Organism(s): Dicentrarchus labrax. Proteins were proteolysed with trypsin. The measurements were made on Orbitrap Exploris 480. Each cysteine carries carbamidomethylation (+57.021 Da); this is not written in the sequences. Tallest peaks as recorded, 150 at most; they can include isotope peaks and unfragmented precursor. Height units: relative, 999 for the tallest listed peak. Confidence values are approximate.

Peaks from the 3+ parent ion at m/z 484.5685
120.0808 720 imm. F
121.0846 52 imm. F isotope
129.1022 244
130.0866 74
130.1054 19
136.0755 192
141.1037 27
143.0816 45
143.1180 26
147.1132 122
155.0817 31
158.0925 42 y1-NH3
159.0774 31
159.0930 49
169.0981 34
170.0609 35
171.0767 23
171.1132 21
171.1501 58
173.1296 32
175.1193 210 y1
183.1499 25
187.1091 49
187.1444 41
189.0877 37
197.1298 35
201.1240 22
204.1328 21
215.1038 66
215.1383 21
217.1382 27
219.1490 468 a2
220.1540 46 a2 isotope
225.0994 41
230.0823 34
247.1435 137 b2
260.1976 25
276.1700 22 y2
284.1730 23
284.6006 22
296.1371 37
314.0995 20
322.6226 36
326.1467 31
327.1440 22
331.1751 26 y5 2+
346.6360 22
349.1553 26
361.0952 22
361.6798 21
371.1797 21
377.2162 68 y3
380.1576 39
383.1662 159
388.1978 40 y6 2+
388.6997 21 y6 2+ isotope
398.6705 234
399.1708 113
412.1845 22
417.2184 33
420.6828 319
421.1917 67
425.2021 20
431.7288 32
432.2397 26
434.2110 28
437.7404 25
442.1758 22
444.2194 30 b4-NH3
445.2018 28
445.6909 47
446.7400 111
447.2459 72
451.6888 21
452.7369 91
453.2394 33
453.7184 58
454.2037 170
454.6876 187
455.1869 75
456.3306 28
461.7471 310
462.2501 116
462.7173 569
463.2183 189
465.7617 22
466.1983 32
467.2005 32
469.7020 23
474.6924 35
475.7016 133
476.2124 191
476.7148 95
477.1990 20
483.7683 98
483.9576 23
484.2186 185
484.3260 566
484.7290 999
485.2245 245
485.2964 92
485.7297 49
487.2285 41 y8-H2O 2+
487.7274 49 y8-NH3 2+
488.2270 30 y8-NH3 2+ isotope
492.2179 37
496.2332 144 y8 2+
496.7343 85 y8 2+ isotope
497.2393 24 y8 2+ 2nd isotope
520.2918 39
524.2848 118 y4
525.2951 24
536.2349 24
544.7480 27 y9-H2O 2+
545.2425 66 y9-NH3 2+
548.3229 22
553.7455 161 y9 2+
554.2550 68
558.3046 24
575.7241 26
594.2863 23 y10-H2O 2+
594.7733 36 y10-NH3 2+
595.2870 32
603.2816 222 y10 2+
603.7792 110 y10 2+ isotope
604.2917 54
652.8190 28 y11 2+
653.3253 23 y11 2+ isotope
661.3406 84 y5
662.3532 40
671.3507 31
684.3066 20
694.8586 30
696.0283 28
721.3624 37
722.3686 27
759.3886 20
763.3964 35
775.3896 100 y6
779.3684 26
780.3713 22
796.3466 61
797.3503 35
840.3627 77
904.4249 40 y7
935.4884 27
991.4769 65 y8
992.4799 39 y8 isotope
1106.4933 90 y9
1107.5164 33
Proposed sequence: FVVN[Deamidated]SENHFTTR
Est. probability: 0.99
Calculated monoisotopic mass: 1450.6841 Da
Share of listed intensity explained: 28%
Cleavages seen: 11 of 11
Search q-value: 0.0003
From protein: Complement C3 (LOC127354389, A0A8C4HN87)
Organism: Dicentrarchus labrax
Measured neutral mass: 1450.684 Da